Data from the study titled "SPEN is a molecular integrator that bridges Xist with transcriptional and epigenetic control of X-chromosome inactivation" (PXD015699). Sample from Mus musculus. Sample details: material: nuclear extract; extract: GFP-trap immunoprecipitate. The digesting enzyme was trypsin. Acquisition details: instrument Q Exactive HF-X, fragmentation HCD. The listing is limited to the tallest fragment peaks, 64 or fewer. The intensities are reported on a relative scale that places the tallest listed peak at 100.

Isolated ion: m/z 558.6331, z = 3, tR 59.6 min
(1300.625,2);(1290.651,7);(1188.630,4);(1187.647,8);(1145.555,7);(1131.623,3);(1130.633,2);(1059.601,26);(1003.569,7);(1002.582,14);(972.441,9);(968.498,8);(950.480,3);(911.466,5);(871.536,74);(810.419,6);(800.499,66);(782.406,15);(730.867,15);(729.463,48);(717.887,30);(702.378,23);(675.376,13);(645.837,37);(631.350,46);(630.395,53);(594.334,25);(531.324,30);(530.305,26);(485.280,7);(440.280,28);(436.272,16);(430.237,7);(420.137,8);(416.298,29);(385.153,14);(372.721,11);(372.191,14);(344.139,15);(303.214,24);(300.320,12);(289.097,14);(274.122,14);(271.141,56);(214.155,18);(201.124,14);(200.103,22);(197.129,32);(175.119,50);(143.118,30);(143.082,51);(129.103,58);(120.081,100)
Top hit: AAQLCGAGMAAVVDKIR - almost certain, 99%
PTMs: none; Formula: C70H124N22O21S2; Matched intensity: 55%; Bonds covered: 14 of 16; Protein match: Hexokinase-2 (Hk2, O08528); Location: 830-846; Taxon: Mus musculus; Neutral mass: 1672.877 Da; Residues whose order the peaks leave open: K15-I16
Matched peaks:
mz,ion
871.536,y8
800.499,y7
271.141,b3
630.395,y5
143.082,b2
175.119,y1
729.463,y6
645.837,y13²⁺
531.324,y4
416.298,y3
530.305,y10²⁺
1059.601,y10
594.334,y12²⁺
702.378,y14²⁺
200.103,internal AQ
436.272,y8²⁺
1002.582,y9
274.122,internal LCG
289.097,internal CGAG
1187.647,y12
1130.633,y11